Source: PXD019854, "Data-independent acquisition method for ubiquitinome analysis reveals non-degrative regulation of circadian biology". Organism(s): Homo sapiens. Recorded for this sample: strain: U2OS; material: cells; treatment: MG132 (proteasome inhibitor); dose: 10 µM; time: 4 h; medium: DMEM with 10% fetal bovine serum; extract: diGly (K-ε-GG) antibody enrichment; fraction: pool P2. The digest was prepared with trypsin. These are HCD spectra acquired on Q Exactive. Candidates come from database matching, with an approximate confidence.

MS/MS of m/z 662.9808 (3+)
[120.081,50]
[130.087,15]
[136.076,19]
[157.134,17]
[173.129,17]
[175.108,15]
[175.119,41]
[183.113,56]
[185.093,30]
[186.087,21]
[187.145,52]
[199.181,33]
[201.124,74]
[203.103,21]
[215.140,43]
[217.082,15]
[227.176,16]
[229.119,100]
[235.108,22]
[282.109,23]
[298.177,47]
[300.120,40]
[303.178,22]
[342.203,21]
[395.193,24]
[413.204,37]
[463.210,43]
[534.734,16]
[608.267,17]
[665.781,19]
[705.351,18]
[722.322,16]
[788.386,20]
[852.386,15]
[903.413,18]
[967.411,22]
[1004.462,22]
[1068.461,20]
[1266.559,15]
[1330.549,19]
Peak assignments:
- 175.119: y(1) +R
- 303.178: y(2) +Q
- 463.210: y(3) +C[Carbamidomethyl]
- 705.351: y(4) +K[GG]
- 852.386: y(5) +M[Oxidation]
- 967.411: y(6) +D
- 1068.461: y(7) +T
- 534.734: y(7)(2+)
- 608.267: y(8)(2+) +F
- 1330.549: y(9) +D
- 665.781: y(9)(2+)
- 722.322: y(10)(2+) +I
- 229.119: b(2) +LD
- 788.386: y(5)-CH4SO
- 903.413: y(6)-CH4SO
- 1004.462: y(7)-CH4SO
- 1266.559: y(9)-CH4SO
- 413.204: b(4)-H2O
- 201.124: a(2)
- 175.108: int(TT-CO)
- 185.093: int(TT-H2O)
- 187.145: int(TL-CO)
- 199.181: int(LI-CO)
- 203.103: int(TT)
- 215.140: int(TL)
- 217.082: int(DT)
- 227.176: int(LI)
- 342.203: int(LID)
- 120.081: immonium F
Rank 1: LDTTLIDFTDM[Oxidation]K[GG]C[Carbamidomethyl]QR
Confidence in the match: high, 99%
Close rivals: -
Modified residues: oxidation on M11, a diglycine remnant of ubiquitin on K12 and carbamidomethylation on C13; Chemical formula: C82H135N23O30S2; Calculated mass: 1985.9187 Da; Mass error: +1.0 ppm; Intensity explained: 74%; Source protein: Ankyrin repeat domain-containing protein 13C (ANKRD13C, Q8N6S4); Residues: 260-274; Taxon: Homo sapiens; Observed mass: 1985.921 Da